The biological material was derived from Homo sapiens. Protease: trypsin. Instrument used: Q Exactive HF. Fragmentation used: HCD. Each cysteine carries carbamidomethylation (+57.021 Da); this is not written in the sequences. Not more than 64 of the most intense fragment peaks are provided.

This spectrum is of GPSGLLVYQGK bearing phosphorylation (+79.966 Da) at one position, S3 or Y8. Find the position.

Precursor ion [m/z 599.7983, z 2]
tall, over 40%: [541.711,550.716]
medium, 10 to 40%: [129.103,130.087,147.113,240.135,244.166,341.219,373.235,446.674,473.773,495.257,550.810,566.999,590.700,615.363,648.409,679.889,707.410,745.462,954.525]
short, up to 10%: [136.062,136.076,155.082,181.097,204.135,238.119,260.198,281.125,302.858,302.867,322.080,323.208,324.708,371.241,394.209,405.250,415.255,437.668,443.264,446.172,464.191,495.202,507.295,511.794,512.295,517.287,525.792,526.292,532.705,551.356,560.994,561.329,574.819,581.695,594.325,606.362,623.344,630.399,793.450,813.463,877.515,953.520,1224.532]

The modification sits at S3, so the peptide is GPS[Phospho]GLLVYQGK. S3 fits y4 at 495.257, y5 at 594.325 and y6 at 707.410; the alternative, Y8, fails to.

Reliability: 0.99
Fragment annotation: y1 = 147.11, y2 = 204.14, y4 = 495.26, y5 = 594.33, y6 = 707.41, y8 = 877.52, b2 = 155.08, b3 = 322.08, y1-H2O = 129.10, y1-NH3 = 130.09, y9-H3PO4^2 = 473.77, b4-H3PO4 = 281.13, b5-H3PO4 = 394.21, b6-H3PO4 = 507.30, b7-H3PO4 = 606.36, precursor-H3PO4^2 = 550.81, immonium Y = 136.08